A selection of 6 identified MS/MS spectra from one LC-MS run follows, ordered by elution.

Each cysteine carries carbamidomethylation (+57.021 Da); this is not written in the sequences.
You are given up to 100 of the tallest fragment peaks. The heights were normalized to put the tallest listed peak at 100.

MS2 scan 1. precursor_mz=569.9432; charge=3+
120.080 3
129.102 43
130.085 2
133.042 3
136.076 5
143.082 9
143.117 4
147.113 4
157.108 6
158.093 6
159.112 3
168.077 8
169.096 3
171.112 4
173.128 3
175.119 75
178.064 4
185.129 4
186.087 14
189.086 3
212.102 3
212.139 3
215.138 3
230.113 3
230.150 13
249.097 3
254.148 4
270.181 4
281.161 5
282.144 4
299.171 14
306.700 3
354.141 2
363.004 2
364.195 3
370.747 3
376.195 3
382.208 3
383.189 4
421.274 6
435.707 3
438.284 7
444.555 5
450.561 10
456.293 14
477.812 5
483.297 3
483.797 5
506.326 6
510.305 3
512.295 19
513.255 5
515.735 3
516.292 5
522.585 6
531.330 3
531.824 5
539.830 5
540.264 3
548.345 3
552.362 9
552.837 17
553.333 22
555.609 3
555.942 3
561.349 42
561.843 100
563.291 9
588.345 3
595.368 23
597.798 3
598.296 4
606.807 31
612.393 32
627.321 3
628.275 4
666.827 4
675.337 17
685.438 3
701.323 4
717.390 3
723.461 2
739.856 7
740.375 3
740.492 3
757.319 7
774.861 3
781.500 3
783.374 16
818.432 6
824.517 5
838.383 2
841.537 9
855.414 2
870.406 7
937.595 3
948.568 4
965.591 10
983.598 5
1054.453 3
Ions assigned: 175.119 y1 | 512.295 y4 | 627.321 y5 | 563.291 y10++ | 606.807 y11++ | 675.337 y12++ | 450.561 y12+++ | 739.856 y13++ | 783.374 y14++ | 522.585 y14+++ | 143.082 b1 | 230.113 b2 | 157.108 y1-H2O | 158.093 y1-NH3 | 597.798 y11-H2O++ | 598.296 y11-NH3++ | 666.827 y12-NH3++ | 774.861 y14-NH3++ | 212.102 b2-H2O | 354.141 int SEH
Sequence: (+43.01)-VSEHSGGRDLDSLHR, 0.99
Stretches of unproven order: G6-L10, S12-H14

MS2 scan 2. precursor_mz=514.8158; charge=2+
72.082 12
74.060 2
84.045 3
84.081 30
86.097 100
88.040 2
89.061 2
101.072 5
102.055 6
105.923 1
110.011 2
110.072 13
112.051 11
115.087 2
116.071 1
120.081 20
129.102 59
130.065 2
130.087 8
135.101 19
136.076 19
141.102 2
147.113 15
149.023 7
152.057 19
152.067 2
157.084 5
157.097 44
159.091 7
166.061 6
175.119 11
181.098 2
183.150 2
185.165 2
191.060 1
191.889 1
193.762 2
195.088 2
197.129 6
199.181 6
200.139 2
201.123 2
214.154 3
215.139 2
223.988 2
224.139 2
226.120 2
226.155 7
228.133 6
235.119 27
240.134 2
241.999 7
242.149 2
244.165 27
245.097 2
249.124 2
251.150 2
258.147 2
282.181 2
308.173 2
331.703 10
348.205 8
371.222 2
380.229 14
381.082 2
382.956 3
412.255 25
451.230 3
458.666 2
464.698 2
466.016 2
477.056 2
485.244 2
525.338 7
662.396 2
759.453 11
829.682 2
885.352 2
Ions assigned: 147.113 y1 | 244.165 y2 | 412.255 y4 | 525.338 y5 | 662.396 y6 | 331.703 y6++ | 759.453 y7 | 380.229 y7++ | 157.097 b1 | 130.087 y1-NH3 | 226.155 y2-H2O | 129.102 a1 | 235.119 int PH | 251.150 int HL | 282.181 int LPA | 348.205 int IPH | 84.081 immonium K-NH3 | 86.097 immonium L/I | 110.072 immonium H
Sequence: (+43.01)-IIPHLPAPK, 0.99
Stretches of unproven order: P6-A7

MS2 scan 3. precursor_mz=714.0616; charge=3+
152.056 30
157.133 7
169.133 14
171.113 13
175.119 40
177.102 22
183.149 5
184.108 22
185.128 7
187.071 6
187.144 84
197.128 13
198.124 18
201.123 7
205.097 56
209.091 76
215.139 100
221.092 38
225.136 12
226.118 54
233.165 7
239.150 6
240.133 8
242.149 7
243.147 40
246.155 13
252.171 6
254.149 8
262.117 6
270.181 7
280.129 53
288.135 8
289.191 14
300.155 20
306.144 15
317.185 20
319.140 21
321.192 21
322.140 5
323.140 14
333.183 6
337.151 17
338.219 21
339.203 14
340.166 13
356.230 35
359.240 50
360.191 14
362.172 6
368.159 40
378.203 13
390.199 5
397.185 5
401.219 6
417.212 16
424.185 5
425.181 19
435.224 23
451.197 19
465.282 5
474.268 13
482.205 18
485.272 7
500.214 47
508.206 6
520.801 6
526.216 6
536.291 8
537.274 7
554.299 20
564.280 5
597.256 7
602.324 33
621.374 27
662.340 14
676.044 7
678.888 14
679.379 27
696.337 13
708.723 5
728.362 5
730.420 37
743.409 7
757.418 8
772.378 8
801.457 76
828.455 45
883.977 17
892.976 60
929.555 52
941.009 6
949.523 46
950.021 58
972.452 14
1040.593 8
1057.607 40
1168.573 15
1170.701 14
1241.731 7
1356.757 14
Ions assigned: 175.119 y1 | 246.155 y2 | 359.240 y3 | 474.268 y4 | 602.324 y5 | 730.420 y6 | 801.457 y7 | 929.555 y8 | 465.282 y8++ | 1057.607 y9 | 1170.701 y10 | 1241.731 y11 | 621.374 y11++ | 1356.757 y12 | 678.888 y12++ | 743.409 y13++ | 828.455 y15++ | 892.976 y16++ | 949.523 y17++ | 676.044 y18+++ | 243.147 b2 | 356.230 b3 | 485.272 b4 | 1040.593 y9-NH3 | 520.801 y9-NH3++ | 883.977 y16-H2O++ | 941.009 y17-NH3++ | 225.136 b2-H2O | 226.118 b2-NH3 | 338.219 b3-H2O | 339.203 b3-NH3 | 300.155 int LEG | 950.021 y17++ 13C
Sequence: NKLEGLEDALQKAKQDLAR, 0.99
Stretches of unproven order: G5-L6

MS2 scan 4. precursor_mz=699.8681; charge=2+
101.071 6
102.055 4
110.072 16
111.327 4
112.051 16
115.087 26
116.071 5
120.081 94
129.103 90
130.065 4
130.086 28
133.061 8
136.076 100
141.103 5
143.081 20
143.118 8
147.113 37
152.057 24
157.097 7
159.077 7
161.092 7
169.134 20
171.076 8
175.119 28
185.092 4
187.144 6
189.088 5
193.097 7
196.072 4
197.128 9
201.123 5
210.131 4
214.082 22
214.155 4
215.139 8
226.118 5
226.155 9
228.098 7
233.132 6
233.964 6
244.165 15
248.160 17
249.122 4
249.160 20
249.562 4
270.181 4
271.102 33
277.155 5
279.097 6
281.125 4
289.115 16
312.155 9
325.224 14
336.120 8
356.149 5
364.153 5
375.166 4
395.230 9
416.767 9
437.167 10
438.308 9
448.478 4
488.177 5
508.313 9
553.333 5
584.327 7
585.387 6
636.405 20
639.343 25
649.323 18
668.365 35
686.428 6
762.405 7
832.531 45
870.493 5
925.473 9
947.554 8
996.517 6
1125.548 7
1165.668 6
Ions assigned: 147.113 y1 | 248.160 y2 | 395.230 y3 | 508.313 y4 | 636.405 y5 | 832.531 y7 | 416.767 y7++ | 947.554 y8 | 584.327 y10++ | 289.115 b3 | 129.103 y1-H2O | 130.086 y1-NH3 | 214.082 b2-H2O | 271.102 b3-H2O | 159.077 int TG | 169.134 int PV-CO | 197.128 int PV | 249.122 int FT | 279.097 int YD | 312.155 int DPV | 325.224 int PVK | 336.120 int GYD | 437.167 int TGYD | 438.308 int PVKL | 686.428 int PVKLFT | 120.081 immonium F | 136.076 immonium Y
Sequence: (+43.01)-STGYDPVKLFTK, 0.99
Stretches of unproven order: S1-T2, P6-V7

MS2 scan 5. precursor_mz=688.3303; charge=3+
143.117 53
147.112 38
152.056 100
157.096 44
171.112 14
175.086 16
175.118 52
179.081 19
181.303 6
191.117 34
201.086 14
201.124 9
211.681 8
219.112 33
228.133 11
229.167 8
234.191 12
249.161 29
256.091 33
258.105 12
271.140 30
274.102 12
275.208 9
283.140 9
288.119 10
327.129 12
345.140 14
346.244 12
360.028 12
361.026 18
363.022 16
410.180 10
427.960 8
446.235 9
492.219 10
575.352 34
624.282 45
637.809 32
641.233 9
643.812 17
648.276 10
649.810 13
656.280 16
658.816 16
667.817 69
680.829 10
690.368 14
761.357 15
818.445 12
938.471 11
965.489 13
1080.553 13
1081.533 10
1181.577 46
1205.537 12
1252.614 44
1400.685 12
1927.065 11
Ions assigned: 147.112 y1 | 275.208 y2 | 346.244 y3 | 575.352 y6 | 690.368 y7 | 818.445 y8 | 965.489 y9 | 1080.553 y10 | 1181.577 y11 | 1252.614 y12 | 157.096 b1 | 256.091 int GSE-H2O | 274.102 int GSE | 288.119 int SEA | 345.140 int GSEA
Sequence: (+43.01)-LYGSEAFATDFQDSAAAKK, 0.99
Stretches of unproven order: Y2-F7, S14-A16

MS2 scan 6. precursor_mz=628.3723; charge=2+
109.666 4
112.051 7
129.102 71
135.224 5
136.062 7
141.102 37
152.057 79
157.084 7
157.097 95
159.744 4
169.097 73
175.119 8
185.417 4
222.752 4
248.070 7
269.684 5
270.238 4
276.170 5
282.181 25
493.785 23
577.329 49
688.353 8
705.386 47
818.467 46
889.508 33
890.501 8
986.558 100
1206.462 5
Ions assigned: 175.119 y1 | 276.170 y2 | 577.329 y5 | 705.386 y6 | 818.467 y7 | 889.508 y8 | 986.558 y9 | 493.785 y9++ | 157.097 b1 | 129.102 a1 | 141.102 int PA-CO | 169.097 int PA | 282.181 int LPA
Sequence: (+43.01)-LLPALQSTITR, 0.99
Stretches of unproven order: S7-I9

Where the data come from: The sample material stems from Homo sapiens. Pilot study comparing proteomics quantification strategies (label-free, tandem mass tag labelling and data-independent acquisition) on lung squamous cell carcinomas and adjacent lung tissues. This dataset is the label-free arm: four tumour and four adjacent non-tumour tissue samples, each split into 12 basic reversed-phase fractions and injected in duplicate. Experimental condition: material: lung tissue; clinical group: lung squamous cell carcinoma tumor; method: label-free LC-MS/MS, Q Exactive, basic reversed-phase fractionation; fraction: bRPLC fraction 04. Cleavage enzyme: trypsin. The technique used to fragment the peptides was HCD.